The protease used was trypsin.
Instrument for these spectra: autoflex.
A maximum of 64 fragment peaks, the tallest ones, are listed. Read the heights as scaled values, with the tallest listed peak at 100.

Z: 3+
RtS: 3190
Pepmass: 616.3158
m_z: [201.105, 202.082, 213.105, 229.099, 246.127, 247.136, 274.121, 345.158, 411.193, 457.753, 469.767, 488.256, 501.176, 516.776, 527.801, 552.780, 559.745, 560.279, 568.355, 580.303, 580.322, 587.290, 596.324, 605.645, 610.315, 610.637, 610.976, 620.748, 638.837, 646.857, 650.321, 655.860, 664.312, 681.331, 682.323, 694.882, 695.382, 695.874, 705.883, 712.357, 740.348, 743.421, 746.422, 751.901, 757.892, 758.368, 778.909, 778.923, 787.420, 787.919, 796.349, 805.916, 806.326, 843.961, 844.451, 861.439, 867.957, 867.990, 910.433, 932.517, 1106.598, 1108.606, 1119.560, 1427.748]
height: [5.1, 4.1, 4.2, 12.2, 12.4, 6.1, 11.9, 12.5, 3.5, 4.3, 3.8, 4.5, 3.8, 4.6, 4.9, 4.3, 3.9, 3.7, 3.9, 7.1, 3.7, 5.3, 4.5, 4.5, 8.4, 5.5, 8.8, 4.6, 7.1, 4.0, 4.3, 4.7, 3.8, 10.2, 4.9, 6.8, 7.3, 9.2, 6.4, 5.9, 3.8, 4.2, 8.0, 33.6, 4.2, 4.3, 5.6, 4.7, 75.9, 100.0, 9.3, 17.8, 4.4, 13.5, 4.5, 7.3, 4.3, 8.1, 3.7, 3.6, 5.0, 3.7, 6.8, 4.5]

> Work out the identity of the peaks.
246.127 = a2; 274.121 = b2; 345.158 = b3; 469.767 = b8^2+; 610.315 = precursor-18^3+; 610.637 = precursor-17^3+; 610.976 = precursor-17^3+ isotope; 681.331 = y7; 694.882 = y13^2+; 695.382 = y13^2+ isotope; 751.901 = y14^2+; 778.909 = y15-17^2+; 787.420 = y15^2+; 787.919 = y15^2+ isotope; 796.349 = y8; 843.961 = y16^2+; 1119.560 = y11

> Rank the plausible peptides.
{"C[Carbamidomethyl]LANLRPLLDSGTMGTK": "99%"}

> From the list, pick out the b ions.
b2, b3 and b8.